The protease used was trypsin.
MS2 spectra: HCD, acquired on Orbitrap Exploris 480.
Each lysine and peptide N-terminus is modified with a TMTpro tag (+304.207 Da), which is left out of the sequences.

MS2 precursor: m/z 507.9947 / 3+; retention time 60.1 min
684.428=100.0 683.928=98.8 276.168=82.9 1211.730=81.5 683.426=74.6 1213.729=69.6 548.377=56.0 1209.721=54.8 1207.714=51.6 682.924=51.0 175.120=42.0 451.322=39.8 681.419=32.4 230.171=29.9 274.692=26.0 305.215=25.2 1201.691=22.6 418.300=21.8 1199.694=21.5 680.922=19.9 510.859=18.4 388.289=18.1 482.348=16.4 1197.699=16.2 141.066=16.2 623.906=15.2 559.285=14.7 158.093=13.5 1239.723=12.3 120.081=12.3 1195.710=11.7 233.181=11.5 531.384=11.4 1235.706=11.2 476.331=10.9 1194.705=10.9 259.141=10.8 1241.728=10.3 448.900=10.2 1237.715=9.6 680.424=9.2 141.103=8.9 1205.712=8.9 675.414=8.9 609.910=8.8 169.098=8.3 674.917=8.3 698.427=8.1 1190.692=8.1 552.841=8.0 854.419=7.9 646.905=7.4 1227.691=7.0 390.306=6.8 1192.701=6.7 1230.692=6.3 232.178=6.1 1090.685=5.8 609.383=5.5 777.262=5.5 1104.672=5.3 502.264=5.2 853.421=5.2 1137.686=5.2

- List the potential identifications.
  LLKGPETR
Confidence: 98%
Could also be: none in contention

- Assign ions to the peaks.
  276.168 (y2+); 175.120 (y1+); 305.215 (intact tag); 418.300 (b1+); 510.859 (b4++); 482.348 (b3++); 623.906 (b6++); 559.285 (y5+); 158.093 (y1-NH3+); 531.384 (b2+); 259.141 (y2-NH3+); 552.841 (y7++); 390.306 (a1+); 1104.672 (y7+); 502.264 (y4+)

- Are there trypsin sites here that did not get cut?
  Uncut after K3; total 1.

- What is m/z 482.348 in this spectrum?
  m/z 482.348 is identified as b3++, representing the first 3 residues (LLK), charge 2+.